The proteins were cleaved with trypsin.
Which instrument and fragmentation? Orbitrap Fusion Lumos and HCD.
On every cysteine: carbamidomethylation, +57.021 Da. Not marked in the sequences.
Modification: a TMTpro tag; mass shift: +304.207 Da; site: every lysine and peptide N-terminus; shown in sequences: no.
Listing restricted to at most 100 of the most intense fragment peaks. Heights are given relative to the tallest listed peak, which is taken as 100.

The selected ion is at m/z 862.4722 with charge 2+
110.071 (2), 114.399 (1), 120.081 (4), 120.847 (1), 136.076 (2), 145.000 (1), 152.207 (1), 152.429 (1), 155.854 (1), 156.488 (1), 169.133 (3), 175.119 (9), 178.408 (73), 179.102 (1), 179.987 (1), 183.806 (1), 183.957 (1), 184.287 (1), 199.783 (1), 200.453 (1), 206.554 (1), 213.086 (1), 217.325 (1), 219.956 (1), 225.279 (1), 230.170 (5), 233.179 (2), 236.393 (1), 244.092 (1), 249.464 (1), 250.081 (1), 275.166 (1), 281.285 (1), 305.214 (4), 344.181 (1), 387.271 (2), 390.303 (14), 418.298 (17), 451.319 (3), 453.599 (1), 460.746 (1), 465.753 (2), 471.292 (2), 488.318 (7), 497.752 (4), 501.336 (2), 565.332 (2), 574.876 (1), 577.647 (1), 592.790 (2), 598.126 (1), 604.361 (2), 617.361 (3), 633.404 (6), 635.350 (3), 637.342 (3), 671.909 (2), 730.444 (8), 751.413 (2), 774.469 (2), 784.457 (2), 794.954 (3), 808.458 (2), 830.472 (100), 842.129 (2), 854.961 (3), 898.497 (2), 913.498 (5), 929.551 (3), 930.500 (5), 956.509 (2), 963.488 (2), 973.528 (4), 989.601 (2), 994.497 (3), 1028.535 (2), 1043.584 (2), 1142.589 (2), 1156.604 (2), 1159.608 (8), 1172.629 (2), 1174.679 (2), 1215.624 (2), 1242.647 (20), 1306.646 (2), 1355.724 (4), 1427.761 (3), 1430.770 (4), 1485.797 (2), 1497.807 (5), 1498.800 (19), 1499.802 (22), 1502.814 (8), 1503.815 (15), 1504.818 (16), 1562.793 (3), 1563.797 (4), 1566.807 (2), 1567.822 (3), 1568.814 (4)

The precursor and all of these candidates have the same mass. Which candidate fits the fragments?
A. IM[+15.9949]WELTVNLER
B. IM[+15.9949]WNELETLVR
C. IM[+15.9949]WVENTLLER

B fits best.

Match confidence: near certain, 99%
Annotation: 175.12 is y1; 305.21 is intact tag; 387.27 is y3; 390.30 is a1; 418.30 is b1; 471.29 is y4-17; 488.32 is y4; 501.34 is b2-64; 565.33 is b2; 617.36 is y5; 730.44 is y6; 751.41 is b3; 830.47 is p-64^2+; 930.50 is b5-64; 956.51 is y8-17; 973.53 is y8; 994.50 is b5; 1043.58 is b6-64; 1142.59 is y9-17; 1159.61 is y9; 1172.63 is b7-64; 1242.65 is y10-64; 1306.65 is y10